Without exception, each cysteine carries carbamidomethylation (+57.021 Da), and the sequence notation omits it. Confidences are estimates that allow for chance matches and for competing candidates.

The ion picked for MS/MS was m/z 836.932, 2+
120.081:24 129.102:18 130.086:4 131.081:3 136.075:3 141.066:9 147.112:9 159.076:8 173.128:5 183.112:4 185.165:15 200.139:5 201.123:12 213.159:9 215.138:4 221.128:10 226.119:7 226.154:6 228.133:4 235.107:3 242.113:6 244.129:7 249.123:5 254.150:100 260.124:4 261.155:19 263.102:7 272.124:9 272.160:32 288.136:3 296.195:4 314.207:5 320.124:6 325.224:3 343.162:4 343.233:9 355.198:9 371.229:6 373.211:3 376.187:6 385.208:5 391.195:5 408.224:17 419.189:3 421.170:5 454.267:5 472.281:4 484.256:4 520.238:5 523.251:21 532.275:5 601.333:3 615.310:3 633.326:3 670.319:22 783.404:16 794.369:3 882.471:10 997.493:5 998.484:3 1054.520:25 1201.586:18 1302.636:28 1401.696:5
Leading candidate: GTLVTFGDVLFDFNK (99%)
Modifications: none; Elemental formula: C79H117N17O23; Calculated monoisotopic mass: 1671.8508 Da; Neutral mass: 1671.849 Da; Order not shown by the fragments: G1-T2
Peak assignments: 147.112 -> y1, 261.155 -> y2, 408.224 -> y3, 523.251 -> y4, 670.319 -> y5, 783.404 -> y6, 882.471 -> y7, 997.493 -> y8, 1054.520 -> y9, 1201.586 -> y10, 1302.636 -> y11, 1401.696 -> y12, 159.076 -> b2, 272.160 -> b3, 371.229 -> b4, 472.281 -> b5, 129.102 -> y1-H2O, 130.086 -> y1-NH3, 244.129 -> y2-NH3, 391.195 -> y3-NH3, 141.066 -> b2-H2O, 254.150 -> b3-H2O, 454.267 -> b5-H2O, 601.333 -> b6-H2O, 131.081 -> a2, 343.233 -> a4, 173.128 -> internal VT-CO, 183.112 -> internal VT-H2O, 185.165 -> internal LV-CO, 201.123 -> internal VT, 213.159 -> internal LV, 215.138 -> internal TL, 221.128 -> internal TF-CO, 235.107 -> internal FD-CO, 249.123 -> internal TF, 263.102 -> internal FD, 272.124 -> internal GDV, 296.195 -> internal TLV-H2O, 314.207 -> internal TLV, 320.124 -> internal FGD, 376.187 -> internal LFD, 385.208 -> internal GDVL, 419.189 -> internal FGDV, 421.170 -> internal TFGD, 120.081 -> F immonium

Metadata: Enzyme used for proteolysis: trypsin. Instrument used: Q Exactive HF. Fragmentation used: HCD.